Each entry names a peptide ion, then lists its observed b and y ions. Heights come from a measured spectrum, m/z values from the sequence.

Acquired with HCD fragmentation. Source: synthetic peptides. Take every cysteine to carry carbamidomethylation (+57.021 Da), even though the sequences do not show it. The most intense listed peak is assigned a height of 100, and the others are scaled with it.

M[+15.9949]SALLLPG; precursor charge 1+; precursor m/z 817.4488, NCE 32
MZ=173.092; h=15.0; label=y2
MZ=235.075; h=50.0; label=b2
MZ=306.112; h=55.0; label=b3
MZ=419.196; h=100.0; label=b4
MZ=532.280; h=75.0; label=b5
MZ=645.364; h=9.0; label=b6

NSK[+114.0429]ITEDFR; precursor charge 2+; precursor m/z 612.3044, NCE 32
MZ=175.119; h=9.0; label=y1
MZ=202.082; h=3.0; label=b2
MZ=322.187; h=76.0; label=y2
MZ=437.214; h=9.0; label=y3
MZ=444.220; h=16.0; label=b3
MZ=511.767; h=13.0; label=y7++
MZ=555.283; h=13.0; label=y8++
MZ=557.304; h=6.0; label=b4
MZ=566.257; h=11.0; label=y4
MZ=667.305; h=90.0; label=y5
MZ=780.389; h=100.0; label=y6
MZ=1022.527; h=20.0; label=y7
MZ=1109.559; h=4.0; label=y8

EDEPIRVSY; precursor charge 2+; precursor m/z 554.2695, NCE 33
MZ=182.081; h=27.0; label=y1
MZ=245.077; h=20.0; label=b2
MZ=269.113; h=14.0; label=y2
MZ=367.713; h=32.0; label=y6++
MZ=374.119; h=2.0; label=b3
MZ=524.283; h=26.0; label=y4
MZ=637.367; h=17.0; label=y5
MZ=734.420; h=100.0; label=y6
MZ=740.357; h=4.0; label=b6
MZ=839.426; h=3.0; label=b7
MZ=863.462; h=15.0; label=y7
MZ=926.458; h=3.0; label=b8
MZ=978.489; h=5.0; label=y8

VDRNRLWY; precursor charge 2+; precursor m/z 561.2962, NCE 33
MZ=182.081; h=27.0; label=y1
MZ=215.103; h=4.0; label=b2
MZ=321.178; h=26.0; label=b5++
MZ=368.160; h=11.0; label=y2
MZ=371.204; h=6.0; label=b3
MZ=377.720; h=9.0; label=b6++
MZ=454.248; h=100.0; label=y6++
MZ=470.759; h=18.0; label=b7++
MZ=485.247; h=3.0; label=b4
MZ=511.762; h=6.0; label=y7++
MZ=637.346; h=5.0; label=y4
MZ=641.348; h=2.0; label=b5
MZ=751.389; h=13.0; label=y5
MZ=754.432; h=2.0; label=b6